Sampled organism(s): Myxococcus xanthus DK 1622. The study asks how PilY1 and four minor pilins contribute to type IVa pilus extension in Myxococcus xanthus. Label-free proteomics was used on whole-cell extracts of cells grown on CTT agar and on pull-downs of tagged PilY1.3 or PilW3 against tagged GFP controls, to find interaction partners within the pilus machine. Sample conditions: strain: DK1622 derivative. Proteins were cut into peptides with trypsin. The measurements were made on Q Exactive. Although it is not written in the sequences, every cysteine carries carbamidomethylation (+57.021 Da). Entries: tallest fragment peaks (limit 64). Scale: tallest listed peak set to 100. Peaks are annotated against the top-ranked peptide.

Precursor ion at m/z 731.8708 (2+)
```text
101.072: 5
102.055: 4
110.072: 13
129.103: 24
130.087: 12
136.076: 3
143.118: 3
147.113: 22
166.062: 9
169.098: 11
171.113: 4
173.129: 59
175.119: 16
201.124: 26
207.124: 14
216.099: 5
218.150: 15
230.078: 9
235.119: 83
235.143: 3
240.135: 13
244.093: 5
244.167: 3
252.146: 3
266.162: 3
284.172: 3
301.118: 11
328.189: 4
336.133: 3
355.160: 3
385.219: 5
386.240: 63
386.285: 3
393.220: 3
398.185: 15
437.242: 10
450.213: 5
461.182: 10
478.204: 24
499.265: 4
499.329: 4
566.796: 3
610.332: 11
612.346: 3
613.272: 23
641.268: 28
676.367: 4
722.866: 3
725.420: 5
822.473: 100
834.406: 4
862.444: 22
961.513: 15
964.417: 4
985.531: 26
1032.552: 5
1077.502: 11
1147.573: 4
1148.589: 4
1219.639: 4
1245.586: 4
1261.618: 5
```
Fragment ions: 147.11 is y1 +K, 218.15 is y2 +A, 386.24 is y4 +PA, 499.33 is y5 +I, 725.42 is y7 +PE, 822.47 is y8 +P, 985.53 is y9 +Y, 1219.64 is y11 +PH, 610.33 is y11²⁺, 244.09 is b2 +NE, 478.20 is b4 +PH, 641.27 is b5 +Y, 964.42 is b8 +PPE, 1077.50 is b9 +I, 1245.59 is b11 +PA, 129.10 is y1-H2O, 130.09 is y1-NH3, 201.12 is y2-NH3, 461.18 is b4-NH3, 216.10 is a2, 450.21 is a4, 613.27 is a5, 722.87 is parent-H2O²⁺, 169.10 is int PA, 207.12 is int PH-CO, 235.12 is int PH, 240.14 is int PAA, 398.19 is int PHY, 437.24 is int PPEI, 102.06 is imm(E), 110.07 is imm(H), 136.08 is imm(Y)
Best hit: NEPHYPPEIPAAK
ID confidence: very strong
Runners-up: nothing close
Modifications: none
Calculated mass: 1461.7252 Da
Precursor error: +1.2 ppm
Share of listed intensity explained: 73%
Bond coverage: 8 of 12
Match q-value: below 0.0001
Protein match: Oxidase, FAD binding (MXAN_1676, Q1DBP5)
Residues: 104-116
Taxon: Myxococcus xanthus